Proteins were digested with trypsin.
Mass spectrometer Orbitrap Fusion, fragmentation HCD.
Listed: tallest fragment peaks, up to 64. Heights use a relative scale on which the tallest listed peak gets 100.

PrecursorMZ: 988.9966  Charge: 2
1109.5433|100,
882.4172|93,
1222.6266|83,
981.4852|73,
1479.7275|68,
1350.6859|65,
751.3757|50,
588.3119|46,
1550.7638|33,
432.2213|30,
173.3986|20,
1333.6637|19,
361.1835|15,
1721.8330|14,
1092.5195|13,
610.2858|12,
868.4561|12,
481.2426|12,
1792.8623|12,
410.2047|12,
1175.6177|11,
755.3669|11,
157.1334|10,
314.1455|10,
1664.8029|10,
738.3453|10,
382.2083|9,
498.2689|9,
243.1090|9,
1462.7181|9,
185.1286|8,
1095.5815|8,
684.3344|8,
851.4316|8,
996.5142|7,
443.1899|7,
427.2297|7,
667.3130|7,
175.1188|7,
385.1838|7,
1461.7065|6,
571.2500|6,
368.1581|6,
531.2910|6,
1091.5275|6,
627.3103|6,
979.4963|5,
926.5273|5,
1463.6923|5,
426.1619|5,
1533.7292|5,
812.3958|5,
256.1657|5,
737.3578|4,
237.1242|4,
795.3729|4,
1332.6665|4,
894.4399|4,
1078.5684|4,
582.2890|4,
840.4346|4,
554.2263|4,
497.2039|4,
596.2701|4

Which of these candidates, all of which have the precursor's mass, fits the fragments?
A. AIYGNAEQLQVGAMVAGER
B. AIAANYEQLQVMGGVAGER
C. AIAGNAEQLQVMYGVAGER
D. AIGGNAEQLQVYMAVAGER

C

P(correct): 99%
Fragment ions: a2+ 157.1334 | y1+ 175.1188 | b2+ 185.1286 | int. AGN 243.1090 | b3+ 256.1657 | int. AGNA 314.1455 | y3+ 361.1835 | b5-NH3+ 410.2047 | b5+ 427.2297 | y4+ 432.2213 | int. NAEQ 443.1899 | b6-NH3+ 481.2426 | b6+ 498.2689 | y5+ 531.2910 | y6+ 588.3119 | b7-NH3+ 610.2858 | b7+ 627.3103 | b8-H2O+ 737.3578 | b8-NH3+ 738.3453 | y7+ 751.3757 | b8+ 755.3669 | b9-NH3+ 851.4316 | b9+ 868.4561 | y8+ 882.4172 | y9+ 981.4852 | b10+ 996.5142 | y10-H2O+ 1091.5275 | y10-NH3+ 1092.5195 | b11+ 1095.5815 | y10+ 1109.5433 | y11+ 1222.6266 | y12-H2O+ 1332.6665 | y12-NH3+ 1333.6637 | y12+ 1350.6859 | y13-H2O+ 1461.7065 | y13-H2O+ 13C 1462.7181 | y13+ 1479.7275 | y14-NH3+ 1533.7292 | y14+ 1550.7638 | y15+ 1664.8029 | y16+ 1721.8330 | y17+ 1792.8623